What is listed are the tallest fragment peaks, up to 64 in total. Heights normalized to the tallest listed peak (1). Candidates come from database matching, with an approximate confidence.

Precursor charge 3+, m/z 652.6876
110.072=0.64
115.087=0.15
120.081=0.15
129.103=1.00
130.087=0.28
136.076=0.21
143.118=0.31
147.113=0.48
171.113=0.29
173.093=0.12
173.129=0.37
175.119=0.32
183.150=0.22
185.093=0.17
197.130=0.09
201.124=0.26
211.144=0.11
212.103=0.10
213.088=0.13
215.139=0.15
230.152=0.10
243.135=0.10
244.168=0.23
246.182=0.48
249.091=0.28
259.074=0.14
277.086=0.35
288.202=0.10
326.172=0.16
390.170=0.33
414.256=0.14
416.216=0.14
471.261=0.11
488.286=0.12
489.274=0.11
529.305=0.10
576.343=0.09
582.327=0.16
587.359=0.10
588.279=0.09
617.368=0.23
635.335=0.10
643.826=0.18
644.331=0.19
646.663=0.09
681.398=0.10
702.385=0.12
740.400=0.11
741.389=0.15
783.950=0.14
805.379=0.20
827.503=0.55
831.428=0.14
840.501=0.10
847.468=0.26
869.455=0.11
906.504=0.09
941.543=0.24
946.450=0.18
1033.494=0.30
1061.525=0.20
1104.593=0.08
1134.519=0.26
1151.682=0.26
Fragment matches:
* 147.113 = y1+
* 246.182 = y2+
* 489.274 = y4+
* 617.368 = y5+
* 827.503 = y7+
* 414.256 = y7++
* 941.543 = y8+
* 1151.682 = y10+
* 576.343 = y10++
* 783.950 = y14++
* 840.501 = y15++
* 277.086 = b2+
* 390.170 = b3+
* 805.379 = b7+
* 129.103 = y1-H2O+
* 130.087 = y1-NH3+
* 471.261 = y4-H2O+
* 213.088 = b2-CH4SO+
* 259.074 = b2-H2O+
* 326.172 = b3-CH4SO+
* 249.091 = a2+
* 416.216 = internal-ATKD
* 582.327 = internal-PIKQD
* 681.398 = internal-PIKQDV
Proposed peptide: M(+15.99)EIATKDPLNPIKQDVK
Match probability: 99%
PTMs: oxidation on M1
Calculated mass: 1955.0398 Da
Matched intensity: 46%
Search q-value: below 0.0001
Protein match: Inorganic pyrophosphatase (PPA1, Q15181)
Residues: 58-74
Residues the ladder does not order: M1-E2, A4-D7, P8-L9, P11-I12, Q14-D15

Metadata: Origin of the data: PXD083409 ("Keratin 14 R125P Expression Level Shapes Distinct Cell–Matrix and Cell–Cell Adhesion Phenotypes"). This sample is of Homo sapiens origin. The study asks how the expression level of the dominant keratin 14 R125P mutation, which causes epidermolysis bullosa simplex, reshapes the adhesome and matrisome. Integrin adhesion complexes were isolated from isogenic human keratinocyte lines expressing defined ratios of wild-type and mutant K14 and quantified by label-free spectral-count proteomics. Recorded for this sample: material: integrin adhesion complexes from keratinocytes; time: 72 h culture; extract: DTBP-crosslinked integrin adhesion complex isolation, in-gel trypsin digestion. Protein digestion was performed with trypsin. Instrument = Q Exactive HF.